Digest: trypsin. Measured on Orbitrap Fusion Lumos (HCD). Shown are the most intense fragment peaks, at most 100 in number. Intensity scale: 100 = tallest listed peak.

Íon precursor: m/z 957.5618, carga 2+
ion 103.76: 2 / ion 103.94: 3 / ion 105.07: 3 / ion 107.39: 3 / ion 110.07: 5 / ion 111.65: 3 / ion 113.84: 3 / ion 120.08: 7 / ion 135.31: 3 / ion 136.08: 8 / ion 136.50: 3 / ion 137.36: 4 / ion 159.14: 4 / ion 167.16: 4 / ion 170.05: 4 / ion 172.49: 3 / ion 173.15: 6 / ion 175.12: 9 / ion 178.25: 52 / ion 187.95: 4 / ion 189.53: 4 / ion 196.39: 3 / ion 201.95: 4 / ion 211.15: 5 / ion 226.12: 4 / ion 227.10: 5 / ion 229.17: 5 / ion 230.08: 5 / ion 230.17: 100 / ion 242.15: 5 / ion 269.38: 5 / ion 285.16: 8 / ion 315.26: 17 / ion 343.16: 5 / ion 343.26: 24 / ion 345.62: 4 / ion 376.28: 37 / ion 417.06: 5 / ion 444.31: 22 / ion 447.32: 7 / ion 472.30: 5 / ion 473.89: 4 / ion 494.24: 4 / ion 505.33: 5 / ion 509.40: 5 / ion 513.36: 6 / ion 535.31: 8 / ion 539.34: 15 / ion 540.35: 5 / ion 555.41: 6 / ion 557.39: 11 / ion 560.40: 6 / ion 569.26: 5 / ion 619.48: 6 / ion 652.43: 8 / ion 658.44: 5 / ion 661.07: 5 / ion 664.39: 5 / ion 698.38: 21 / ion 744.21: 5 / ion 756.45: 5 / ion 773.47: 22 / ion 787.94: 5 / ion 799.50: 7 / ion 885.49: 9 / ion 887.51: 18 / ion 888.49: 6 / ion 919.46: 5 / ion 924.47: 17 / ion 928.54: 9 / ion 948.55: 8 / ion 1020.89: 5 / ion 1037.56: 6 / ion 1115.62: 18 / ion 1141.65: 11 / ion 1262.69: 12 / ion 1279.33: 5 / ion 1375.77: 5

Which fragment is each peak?
376.28 = y1 +K[+229.1629], 539.34 = y2 +Y, 652.43 = y3 +L, 799.50 = y4 +F, 928.54 = y5 +E, 1141.65 = y7 +NV, 343.26 = b1 +[+229.1629]-L, 444.31 = b2 +T, 557.39 = b3 +L, 658.44 = b4 +T, 773.47 = b5 +D, 887.51 = b6 +N, 1115.62 = b8 +VE, 1262.69 = b9 +F, 1375.77 = b10 +L, 315.26 = a1, 948.55 = parent-H2O++, 343.16 = internal NVE, 120.08 = imm. F, 136.08 = imm. Y, 230.17 = cleaved tag

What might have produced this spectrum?
1. [+229.1629]-LTLTDNVEFLYK[+229.1629] (confidence 0.99)

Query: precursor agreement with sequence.
Since the calculated m/z is 957.5531, the error works out to +9.1 ppm.